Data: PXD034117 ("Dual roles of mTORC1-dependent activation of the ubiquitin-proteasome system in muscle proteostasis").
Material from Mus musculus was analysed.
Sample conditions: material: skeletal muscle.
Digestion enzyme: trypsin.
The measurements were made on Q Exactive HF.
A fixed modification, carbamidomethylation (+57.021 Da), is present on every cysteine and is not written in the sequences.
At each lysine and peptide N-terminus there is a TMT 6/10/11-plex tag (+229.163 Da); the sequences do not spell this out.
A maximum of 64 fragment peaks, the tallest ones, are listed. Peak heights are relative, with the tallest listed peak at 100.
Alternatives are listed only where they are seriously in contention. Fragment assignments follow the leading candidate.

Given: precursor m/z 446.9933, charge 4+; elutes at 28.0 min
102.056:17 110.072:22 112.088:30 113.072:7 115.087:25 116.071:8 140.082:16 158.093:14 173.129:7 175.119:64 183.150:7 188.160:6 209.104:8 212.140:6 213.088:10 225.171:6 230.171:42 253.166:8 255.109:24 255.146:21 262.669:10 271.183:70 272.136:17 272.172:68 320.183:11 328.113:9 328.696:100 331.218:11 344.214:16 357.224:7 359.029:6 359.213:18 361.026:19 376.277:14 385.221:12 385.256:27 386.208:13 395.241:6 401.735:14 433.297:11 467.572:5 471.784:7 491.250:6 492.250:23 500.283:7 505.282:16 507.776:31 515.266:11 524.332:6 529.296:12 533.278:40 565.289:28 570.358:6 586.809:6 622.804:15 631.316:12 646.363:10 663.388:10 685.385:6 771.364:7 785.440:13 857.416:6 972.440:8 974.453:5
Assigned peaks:
ion	m/z
Imm-E	102.056
Imm-R-NH3	112.088
y1-NH3	158.093
y1	175.119
internal PD	213.088
tag ion	230.171
y2-NH3	255.146
y4-NH3 2+	262.669
y4 2+	271.183
internal DR	272.136
y2	272.172
y5-NH3 2+	320.183
internal PDD	328.113
y5 2+	328.696
a1	331.218
internal SLR	357.224
b1	359.213
internal DRI	385.221
y3	385.256
y6 2+	386.208
b5 2+	401.735
b10 3+	467.572
y8 2+	492.250
a3	505.282
b7 2+	507.776
b3-H2O	515.266
y4-NH3	524.332
b3	533.278
b8 2+	565.289
b9 2+	622.804
b4	646.363
b5-NH3	785.440
Best match: ESSLRPDDDRIPR
Probability: 0.99
Mods: only the fixed ones | Theoretical neutral mass: 1783.9380 Da | Share of listed intensity explained: 71% | Cleavages seen: 10 of 12 | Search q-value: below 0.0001 | Protein's organism: Mus musculus | Observed mass: 1783.944 Da